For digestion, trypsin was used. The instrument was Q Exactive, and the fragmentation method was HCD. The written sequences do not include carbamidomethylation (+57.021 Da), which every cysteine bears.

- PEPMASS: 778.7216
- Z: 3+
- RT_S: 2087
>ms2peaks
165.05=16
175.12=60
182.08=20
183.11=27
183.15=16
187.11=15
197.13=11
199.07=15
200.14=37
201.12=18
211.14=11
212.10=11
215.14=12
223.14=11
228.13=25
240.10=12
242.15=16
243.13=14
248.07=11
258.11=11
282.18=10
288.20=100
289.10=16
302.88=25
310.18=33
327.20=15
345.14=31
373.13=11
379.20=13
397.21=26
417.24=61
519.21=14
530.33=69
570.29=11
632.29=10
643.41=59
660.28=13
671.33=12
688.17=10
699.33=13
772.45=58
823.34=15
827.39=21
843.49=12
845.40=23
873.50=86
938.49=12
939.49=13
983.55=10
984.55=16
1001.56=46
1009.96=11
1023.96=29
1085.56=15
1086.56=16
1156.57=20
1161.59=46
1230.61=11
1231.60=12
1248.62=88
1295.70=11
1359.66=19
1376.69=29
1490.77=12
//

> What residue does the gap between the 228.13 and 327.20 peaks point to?
For a gap of 99.07, the match is valine (V), with residue mass 99.07.

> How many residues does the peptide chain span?
Residue count: 20.

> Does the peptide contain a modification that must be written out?
No, there is none to report.

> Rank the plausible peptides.
QVVSSSEQLQSCQTEIIELR - almost certain

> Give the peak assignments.
y1 +R = 175.12 | y2 +L = 288.20 | y3 +E = 417.24 | y4 +I = 530.33 | y5 +I = 643.41 | y6 +E = 772.45 | y7 +T = 873.50 | y8 +Q = 1001.56 | y9 +C = 1161.59 | y10 +S = 1248.62 | y11 +Q = 1376.69 | b2 +QV = 228.13 | b3 +V = 327.20 | b8 = 845.40 | y8-H2O = 983.55 | y10-H2O = 1230.61 | y10-NH3 = 1231.60 | y11-NH3 = 1359.66 | b3-NH3 = 310.18 | b4-NH3 = 397.21 | b6-H2O = 570.29 | b7-H2O = 699.33 | b8-H2O = 827.39 | a2 = 200.14 | int(VS) = 187.11 | int(EI-CO) = 215.14 | int(EQ-H2O) = 240.10 | int(QL) = 242.15 | int(EI) = 243.13 | int(SC) = 248.07 | int(EQ) = 258.11 | int(CQ) = 289.10 | int(SEQ) = 345.14

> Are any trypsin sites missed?
Missed sites: 0.

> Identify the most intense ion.
Ion: y2. m/z: 288.20. Corresponds to the last 2 residues (LR), charge 1+.